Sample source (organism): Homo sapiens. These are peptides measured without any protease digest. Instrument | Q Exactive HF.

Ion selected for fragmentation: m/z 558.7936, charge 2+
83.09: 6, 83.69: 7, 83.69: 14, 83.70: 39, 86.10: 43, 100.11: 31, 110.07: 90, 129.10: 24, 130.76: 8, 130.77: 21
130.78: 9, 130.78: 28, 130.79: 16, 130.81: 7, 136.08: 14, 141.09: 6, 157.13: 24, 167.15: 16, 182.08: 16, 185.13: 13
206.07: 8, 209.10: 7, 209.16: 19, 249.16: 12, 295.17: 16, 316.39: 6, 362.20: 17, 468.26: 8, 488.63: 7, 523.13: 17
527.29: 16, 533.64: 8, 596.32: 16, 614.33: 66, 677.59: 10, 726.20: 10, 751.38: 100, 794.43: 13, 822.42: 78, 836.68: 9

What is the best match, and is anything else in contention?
{"RQELSHALY": 0.99}

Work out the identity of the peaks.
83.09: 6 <n/a>, 83.69: 7 <n/a>, 83.69: 14 <n/a>, 83.70: 39 <n/a>, 86.10: 43 <immonium L/I>, 100.11: 31 <n/a>, 110.07: 90 <immonium H>, 129.10: 24 <n/a>, 130.76: 8 <n/a>, 130.77: 21 <n/a>
130.78: 9 <n/a>, 130.78: 28 <n/a>, 130.79: 16 <n/a>, 130.81: 7 <n/a>, 136.08: 14 <immonium Y>, 141.09: 6 <n/a>, 157.13: 24 <AL-CO internal>, 167.15: 16 <n/a>, 182.08: 16 <y1+>, 185.13: 13 <AL internal>
206.07: 8 <n/a>, 209.10: 7 <HA internal>, 209.16: 19 <n/a>, 249.16: 12 <n/a>, 295.17: 16 <y2+>, 316.39: 6 <n/a>, 362.20: 17 <n/a>, 468.26: 8 <b8++>, 488.63: 7 <n/a>, 523.13: 17 <n/a>
527.29: 16 <b4+>, 533.64: 8 <n/a>, 596.32: 16 <b5-H2O+>, 614.33: 66 <b5+>, 677.59: 10 <n/a>, 726.20: 10 <n/a>, 751.38: 100 <b6+>, 794.43: 13 <a7+>, 822.42: 78 <b7+>, 836.68: 9 <n/a>

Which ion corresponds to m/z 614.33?
The ion b5+ accounts for m/z 614.33: the first 5 residues (RQELS), charge 1+.

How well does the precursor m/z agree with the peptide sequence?
The m/z should be 558.7935 in theory, so the error is +0.3 ppm.

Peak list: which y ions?
y1 and y2.

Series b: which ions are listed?
b4, b5, b6, b7 and b8.